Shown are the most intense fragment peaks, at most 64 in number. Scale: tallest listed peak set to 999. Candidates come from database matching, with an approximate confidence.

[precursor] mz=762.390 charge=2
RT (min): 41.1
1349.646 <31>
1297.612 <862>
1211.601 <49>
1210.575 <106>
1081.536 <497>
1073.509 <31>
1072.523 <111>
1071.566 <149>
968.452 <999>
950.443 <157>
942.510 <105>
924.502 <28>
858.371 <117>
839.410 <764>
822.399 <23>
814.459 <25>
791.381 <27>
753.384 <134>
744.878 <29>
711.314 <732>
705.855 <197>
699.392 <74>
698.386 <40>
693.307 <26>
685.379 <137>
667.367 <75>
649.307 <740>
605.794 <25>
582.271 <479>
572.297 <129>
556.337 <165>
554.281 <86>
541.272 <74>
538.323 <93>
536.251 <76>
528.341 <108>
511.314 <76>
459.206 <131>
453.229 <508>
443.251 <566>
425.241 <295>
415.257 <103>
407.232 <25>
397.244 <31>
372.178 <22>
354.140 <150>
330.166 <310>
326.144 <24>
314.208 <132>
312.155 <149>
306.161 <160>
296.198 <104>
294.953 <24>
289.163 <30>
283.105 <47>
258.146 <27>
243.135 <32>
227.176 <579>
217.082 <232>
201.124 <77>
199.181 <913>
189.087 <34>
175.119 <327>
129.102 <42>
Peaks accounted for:
968.452: y7
199.181: a2
1297.612: y10
839.410: y6
649.307: y10^2
711.314: y5
227.176: b2
443.251: b4
453.229: y3
1081.536: y8
582.271: y4
175.119: y1
330.166: int(LSE)
425.241: b4-H2O
217.082: int(SE)
705.855: y11^2
556.337: b5
306.161: y2
950.443: y7-H2O
1071.566: b9
312.155: int(LSE-H2O)
685.379: b6
753.384: precursor-H2O^2
314.208: b3
459.206: int(SEIE)
528.341: a5
1210.575: y9
942.510: b8
296.198: b3-H2O
415.257: a4
538.323: b5-H2O
201.124: int(LS)
667.367: b6-H2O
541.272: y8^2
189.087: int(SE-CO)
243.135: int(EI)
924.502: b8-H2O
258.146: int(EK)
693.307: y5-H2O
605.794: y9^2
372.178: int(EIE)
Call: ILSEIEKEEFMR
Reliability: very strong, 99%
Next best: none found
Modified residues: none
Formula: C67H110N16O22S
Monoisotopic mass: 1522.7701 Da
Matched intensity: 90%
Source protein: Leucine-rich repeat- and IQ domain-containing protein 1 (LRRIQ1, Q96JM4)
Location: 113-124
Neutral mass: 1522.765 Da
Order not fixed by the main ion series: none

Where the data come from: The biological source of the sample is Homo sapiens. Proteolysis: trypsin. Acquired with HCD fragmentation.